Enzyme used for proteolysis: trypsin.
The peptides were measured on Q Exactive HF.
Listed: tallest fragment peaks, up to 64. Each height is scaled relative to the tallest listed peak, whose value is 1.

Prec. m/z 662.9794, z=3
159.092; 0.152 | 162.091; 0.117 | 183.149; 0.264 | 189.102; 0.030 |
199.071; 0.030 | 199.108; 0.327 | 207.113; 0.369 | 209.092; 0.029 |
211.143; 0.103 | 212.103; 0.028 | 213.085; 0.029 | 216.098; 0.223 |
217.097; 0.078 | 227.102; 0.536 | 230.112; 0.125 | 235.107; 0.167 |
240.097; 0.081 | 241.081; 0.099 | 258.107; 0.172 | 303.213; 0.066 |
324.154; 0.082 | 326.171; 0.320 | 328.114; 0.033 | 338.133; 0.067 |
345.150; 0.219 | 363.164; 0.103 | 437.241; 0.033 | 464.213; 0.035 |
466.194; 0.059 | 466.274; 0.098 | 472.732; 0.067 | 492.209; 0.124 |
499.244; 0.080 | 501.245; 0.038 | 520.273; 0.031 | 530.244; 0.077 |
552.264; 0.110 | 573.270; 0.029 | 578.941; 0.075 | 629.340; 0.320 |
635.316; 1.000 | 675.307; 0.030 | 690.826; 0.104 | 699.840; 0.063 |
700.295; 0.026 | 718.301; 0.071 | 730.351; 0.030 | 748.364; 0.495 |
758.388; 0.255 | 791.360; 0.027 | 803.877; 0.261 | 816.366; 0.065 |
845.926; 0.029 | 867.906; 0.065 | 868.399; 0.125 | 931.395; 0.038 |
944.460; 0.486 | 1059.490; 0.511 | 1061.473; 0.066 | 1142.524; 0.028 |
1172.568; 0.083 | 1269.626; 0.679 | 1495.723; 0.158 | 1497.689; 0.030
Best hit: not identified